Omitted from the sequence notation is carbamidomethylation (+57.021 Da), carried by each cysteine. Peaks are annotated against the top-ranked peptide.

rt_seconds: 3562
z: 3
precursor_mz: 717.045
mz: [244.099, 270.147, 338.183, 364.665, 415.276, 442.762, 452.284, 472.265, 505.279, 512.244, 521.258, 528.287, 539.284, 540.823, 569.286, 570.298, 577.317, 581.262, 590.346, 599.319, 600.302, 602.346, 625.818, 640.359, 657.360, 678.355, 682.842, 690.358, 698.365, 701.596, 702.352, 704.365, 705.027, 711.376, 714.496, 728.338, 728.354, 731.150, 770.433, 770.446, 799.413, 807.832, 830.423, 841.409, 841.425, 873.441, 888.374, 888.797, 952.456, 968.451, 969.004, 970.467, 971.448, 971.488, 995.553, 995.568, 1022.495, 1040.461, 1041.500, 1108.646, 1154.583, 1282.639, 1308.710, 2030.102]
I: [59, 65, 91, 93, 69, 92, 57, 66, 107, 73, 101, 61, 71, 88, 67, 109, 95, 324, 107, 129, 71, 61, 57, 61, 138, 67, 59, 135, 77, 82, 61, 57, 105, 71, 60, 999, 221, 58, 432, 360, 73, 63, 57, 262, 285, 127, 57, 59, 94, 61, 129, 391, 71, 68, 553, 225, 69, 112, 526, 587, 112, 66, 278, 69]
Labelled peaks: y2 at 338.18 | y4 at 581.26 | y5 at 728.34 | y5(2+) at 364.67 | y6 at 841.43 | y7 at 970.47 | y8 at 1041.50 | y8(2+) at 521.26 | y9 at 1154.58 | y10 at 1282.64 | y11(2+) at 690.36 | b6 at 657.36 | b7 at 770.45 | b9 at 995.55 | b10 at 1108.65 | b11(2+) at 590.35 | b12 at 1308.71 | y7-H2O at 952.46 | y8-H2O(2+) at 512.24 | y9-NH3(2+) at 569.29 | parent-NH3(3+) at 711.38 | int(PQLAE) at 539.28
Sequence: KATLQDLPQLAELFDQYR (confidence 99%)
Formula: C97H153N25O30
Monoisotopic mass: 2148.1215 Da
Source protein: GNAT family N-acetyltransferase (D1632_07210, A0A3M7LD25)
Measured neutral mass: 2148.113 Da
Order taken from the database: K1-D6, D15-Q16, Y17-R18

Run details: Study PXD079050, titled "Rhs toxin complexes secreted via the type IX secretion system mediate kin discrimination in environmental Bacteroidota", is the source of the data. The origin of the sample is Chryseobacterium nematophagum. Overnight culture supernatants were filtered and proteins precipitated with TCA, then digested with trypsin by FASP. Peptides were run by nanoLC on a C18 Aurora column coupled to a timsTOF HT in DDA-PASEF mode. Experimental condition: material: culture supernatant (secreted proteins); genotype: wild type; time: overnight culture; extract: TCA precipitation. Peptides were generated by digestion with trypsin. These spectra were measured on timsTOF HT.